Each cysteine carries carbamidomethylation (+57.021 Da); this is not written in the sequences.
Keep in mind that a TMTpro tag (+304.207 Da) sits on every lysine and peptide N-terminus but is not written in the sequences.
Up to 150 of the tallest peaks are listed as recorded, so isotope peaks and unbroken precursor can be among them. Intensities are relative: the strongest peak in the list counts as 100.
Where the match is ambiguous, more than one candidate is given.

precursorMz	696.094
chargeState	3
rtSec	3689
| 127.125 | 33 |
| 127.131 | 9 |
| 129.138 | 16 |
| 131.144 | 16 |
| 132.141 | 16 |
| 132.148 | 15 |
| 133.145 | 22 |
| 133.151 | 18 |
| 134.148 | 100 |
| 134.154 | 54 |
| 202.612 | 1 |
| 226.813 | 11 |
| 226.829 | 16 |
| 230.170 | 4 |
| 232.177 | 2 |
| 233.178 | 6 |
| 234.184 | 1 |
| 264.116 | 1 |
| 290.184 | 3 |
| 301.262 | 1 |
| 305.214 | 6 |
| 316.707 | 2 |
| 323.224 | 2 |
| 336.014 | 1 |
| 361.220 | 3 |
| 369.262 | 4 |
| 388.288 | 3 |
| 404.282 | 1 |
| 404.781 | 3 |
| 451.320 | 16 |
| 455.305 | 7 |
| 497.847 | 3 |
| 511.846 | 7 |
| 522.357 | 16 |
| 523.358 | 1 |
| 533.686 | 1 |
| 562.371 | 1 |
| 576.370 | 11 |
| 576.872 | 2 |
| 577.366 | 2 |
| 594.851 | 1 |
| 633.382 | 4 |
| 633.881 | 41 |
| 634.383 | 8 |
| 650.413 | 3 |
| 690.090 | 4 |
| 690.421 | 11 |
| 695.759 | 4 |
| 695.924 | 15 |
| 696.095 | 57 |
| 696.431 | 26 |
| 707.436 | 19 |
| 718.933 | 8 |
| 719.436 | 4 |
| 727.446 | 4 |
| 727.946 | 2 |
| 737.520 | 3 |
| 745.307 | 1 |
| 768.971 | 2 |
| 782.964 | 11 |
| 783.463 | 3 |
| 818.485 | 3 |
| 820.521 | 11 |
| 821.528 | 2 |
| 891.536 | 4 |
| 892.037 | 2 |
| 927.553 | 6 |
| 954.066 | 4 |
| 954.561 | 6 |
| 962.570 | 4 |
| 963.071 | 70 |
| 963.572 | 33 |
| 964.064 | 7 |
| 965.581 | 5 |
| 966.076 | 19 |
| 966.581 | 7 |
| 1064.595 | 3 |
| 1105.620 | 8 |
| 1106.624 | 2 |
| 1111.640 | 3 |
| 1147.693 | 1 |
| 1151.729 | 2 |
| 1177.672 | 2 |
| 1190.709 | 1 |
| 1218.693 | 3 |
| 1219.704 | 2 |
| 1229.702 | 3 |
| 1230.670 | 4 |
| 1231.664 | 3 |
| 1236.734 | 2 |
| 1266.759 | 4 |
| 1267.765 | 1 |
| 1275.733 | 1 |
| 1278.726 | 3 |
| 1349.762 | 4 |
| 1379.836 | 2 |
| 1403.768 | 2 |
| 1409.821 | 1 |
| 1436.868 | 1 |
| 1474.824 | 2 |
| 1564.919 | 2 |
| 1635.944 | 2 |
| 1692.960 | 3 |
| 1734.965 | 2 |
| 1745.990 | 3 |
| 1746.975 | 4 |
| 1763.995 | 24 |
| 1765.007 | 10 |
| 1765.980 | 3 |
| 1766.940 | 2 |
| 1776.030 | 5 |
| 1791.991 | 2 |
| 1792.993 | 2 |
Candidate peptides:
1) KATLEDLGQAK (99%)
Modifications: only the fixed ones; Calculated monoisotopic mass: 2085.2615 Da; Explained intensity: 63%; Cleavage: one end was not made by the enzyme
Identified fragments: tag reporter (134.148) | parent 3+ (696.095) | tag reporter (134.154) | b6 2+ (633.881) | tag reporter (127.125) | parent 3+ isotope (696.431) | tag reporter (133.145) | y4 (707.436) | tag reporter (133.151) | y2 (522.357) | tag reporter (132.141) | tag reporter (131.144) | tag reporter (129.138) | y1 (451.320) | tag reporter (132.148) | b7 2+ (690.421) | b9 2+ (782.964) | b5 2+ (576.370) | y5 (820.521) | tag reporter (127.131) | b6 2+ isotope (634.383) | b8 2+ (718.933) | b4 2+ (511.846) | b3 2+ (455.305) | tag ion (305.214) | parent-H2O 3+ (690.090) | b6 (1266.759) | y3-NH3 (633.382) | y10 (1349.762) | b1 2+ (369.262) | b8 2+ isotope (719.436) | y7 (1064.595) | y3 (650.413) | b2 2+ (404.781) | y9 (1278.726) | b9 2+ isotope (783.463) | b1 (737.520) | b10 2+ (818.485) | b5 2+ isotope (576.872) | b5 (1151.729) | b9 (1564.919) | b7 (1379.836) | y5 isotope (821.528) | y8 (1177.672) | b10 (1635.944) | b8 (1436.868) | b6 isotope (1267.765) | y2 isotope (523.358)

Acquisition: The proteins were cleaved with trypsin. The spectra were recorded on Orbitrap Fusion Lumos.